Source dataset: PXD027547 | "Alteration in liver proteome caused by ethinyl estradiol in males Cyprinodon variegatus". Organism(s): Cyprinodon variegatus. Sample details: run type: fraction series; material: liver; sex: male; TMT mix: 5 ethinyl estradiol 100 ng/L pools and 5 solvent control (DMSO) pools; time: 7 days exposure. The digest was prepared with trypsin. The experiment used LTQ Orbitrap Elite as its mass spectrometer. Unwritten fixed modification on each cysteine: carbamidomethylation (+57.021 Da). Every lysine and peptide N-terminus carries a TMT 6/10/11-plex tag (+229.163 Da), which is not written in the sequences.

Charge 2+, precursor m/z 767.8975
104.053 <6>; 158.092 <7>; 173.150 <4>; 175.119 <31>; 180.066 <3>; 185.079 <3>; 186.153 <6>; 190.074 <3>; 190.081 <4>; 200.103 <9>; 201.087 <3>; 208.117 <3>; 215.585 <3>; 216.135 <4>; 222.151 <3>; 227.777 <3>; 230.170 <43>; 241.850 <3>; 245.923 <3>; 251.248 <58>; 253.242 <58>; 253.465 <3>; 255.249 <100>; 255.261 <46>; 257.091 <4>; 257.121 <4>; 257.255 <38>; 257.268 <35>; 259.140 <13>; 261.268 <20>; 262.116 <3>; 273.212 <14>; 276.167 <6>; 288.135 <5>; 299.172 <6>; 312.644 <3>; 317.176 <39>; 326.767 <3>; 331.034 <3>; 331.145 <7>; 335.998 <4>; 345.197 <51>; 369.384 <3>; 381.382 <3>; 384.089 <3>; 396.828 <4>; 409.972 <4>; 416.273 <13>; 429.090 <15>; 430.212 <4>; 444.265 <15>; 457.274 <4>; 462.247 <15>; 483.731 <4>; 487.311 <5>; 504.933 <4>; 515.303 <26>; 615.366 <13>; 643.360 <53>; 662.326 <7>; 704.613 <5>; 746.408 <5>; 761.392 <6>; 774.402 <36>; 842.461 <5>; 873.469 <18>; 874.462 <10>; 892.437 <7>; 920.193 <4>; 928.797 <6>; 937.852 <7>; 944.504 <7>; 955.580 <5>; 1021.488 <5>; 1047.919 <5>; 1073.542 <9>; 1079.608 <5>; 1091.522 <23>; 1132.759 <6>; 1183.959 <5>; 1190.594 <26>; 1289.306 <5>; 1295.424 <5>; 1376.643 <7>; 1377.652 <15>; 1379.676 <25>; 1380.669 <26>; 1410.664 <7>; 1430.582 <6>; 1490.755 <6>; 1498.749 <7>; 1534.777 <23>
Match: DVAQMVAEWTR
Conf.: almost certain, 99%
Next best: -
Modifications: only the fixed ones; Calculated monoisotopic mass: 1533.7813 Da; Explained intensity: 40%; Bonds covered: 10 of 10; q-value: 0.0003; Order not shown by the fragments: none
Peak annotations: b(4) (643.360); b(1) (345.197); cleaved tag (230.170); b(5) (774.402); y(1) (175.119); b(3) (515.303); y(10) (1190.594); prec (1534.777); y(9) (1091.522); b(6) (873.469); y(3) (462.247); b(2) (444.265); y(2)-NH3 (259.140); a(2) (416.273); a(4) (615.366); b(8) (1073.542); y(7) (892.437); y(5) (662.326); int. AQM (331.145); y(1)-NH3 (158.092); b(7) (944.504); int. VAQ (299.172); imm. M (104.053); y(2) (276.167); y(6) (761.392); a(5) (746.408); a(3) (487.311); int. VAQM (430.212)